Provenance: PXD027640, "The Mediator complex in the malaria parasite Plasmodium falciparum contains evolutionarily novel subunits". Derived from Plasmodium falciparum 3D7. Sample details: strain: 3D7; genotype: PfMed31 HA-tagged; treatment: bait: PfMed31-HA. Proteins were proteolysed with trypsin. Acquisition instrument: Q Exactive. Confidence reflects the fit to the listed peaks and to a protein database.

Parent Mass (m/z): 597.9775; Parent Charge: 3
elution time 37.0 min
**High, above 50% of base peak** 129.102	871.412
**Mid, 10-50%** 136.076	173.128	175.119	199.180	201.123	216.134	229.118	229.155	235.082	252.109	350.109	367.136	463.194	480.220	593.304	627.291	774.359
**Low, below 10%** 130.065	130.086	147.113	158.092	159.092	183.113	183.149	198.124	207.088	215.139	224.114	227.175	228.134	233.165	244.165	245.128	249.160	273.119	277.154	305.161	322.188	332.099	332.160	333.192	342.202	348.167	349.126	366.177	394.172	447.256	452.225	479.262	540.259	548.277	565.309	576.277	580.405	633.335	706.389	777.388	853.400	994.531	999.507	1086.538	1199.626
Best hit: NHDLLLSKPFSSMFR (0.99)
Chemical formula: C81H126N22O22S
Calculated mass: 1790.9138 Da
Intensity explained: 71%
Bonds covered: 12 of 14
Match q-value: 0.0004
Protein: Small heat shock protein, putative (PF3D7_1304500, Q8IES0)
Precursor neutral mass: 1790.911 Da
Order not fixed by the main ion series: N1-H2, S12-M13
Labelled peaks: [(158.092, "y1-NH3"), (173.128, "internal-LS-CO"), (175.119, "y1"), (183.113, "internal-LS-H2O"), (198.124, "internal-SK-H2O"), (199.180, "internal-LL-CO"), (201.123, "internal-LS"), (216.134, "internal-SK"), (224.114, "a2"), (227.175, "internal-LL"), (229.118, "internal-DL"), (235.082, "b2-NH3"), (245.128, "internal-PF"), (252.109, "b2"), (305.161, "y2-NH3"), (322.188, "y2"), (332.160, "internal-PFS"), (342.202, "internal-DLL"), (349.126, "b3-H2O"), (350.109, "b3-NH3"), (366.177, "internal-HDL"), (367.136, "b3"), (452.225, "a4"), (463.194, "b4-NH3"), (479.262, "internal-HDLL"), (480.220, "b4"), (540.259, "y4"), (565.309, "a5"), (576.277, "b5-NH3"), (593.304, "b5"), (627.291, "y5"), (706.389, "b6"), (774.359, "y6"), (853.400, "y7-H2O"), (871.412, "y7"), (999.507, "y8"), (1086.538, "y9"), (1199.626, "y10")]